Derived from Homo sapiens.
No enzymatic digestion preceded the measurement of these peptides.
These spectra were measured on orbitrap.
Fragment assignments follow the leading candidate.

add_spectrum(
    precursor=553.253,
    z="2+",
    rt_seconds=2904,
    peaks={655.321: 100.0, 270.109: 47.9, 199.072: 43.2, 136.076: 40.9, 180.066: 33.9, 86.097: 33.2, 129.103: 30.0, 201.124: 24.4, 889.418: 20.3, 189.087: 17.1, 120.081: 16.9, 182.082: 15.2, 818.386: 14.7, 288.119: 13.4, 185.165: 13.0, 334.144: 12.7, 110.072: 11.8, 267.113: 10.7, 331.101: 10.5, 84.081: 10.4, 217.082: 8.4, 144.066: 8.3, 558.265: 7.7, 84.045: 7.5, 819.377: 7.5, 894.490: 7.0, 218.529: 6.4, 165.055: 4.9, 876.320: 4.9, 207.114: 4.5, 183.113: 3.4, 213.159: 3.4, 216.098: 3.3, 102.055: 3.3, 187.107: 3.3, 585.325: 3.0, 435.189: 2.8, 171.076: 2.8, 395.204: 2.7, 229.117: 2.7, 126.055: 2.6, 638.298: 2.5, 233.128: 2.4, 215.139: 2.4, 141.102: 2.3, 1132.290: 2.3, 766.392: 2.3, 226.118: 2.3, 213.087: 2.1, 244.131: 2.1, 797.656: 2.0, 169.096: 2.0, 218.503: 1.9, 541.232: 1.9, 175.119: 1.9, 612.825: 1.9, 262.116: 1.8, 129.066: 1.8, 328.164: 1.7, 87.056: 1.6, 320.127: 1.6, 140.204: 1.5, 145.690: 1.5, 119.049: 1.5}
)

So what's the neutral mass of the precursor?
The expression (m/z − 1.00728) × 2 evaluates to 1104.491 Da.

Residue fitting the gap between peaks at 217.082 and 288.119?
Taking the difference yields 71.037, in agreement with alanine (A), residue mass 71.037.

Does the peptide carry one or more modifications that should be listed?
No reportable modification.

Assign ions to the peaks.
175.119 y1, 395.204 y3, 558.265 y4, 655.321 y5, 328.164 y5++, 818.386 y6, 889.418 y7, 217.082 b2, 288.119 b3, 638.298 y5-NH3, 199.072 b2-H2O, 270.109 b3-H2O, 189.087 a2, 136.076 Y immonium

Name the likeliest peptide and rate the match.
DTAYPYGYR
Match probability: 0.99

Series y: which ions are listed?
y1, y3, y4, y5, y6 and y7.

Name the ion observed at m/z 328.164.
For m/z 328.164, the assignment is y5++: the last 5 residues (PYGYR), charge 2+.

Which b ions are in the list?
b2 and b3.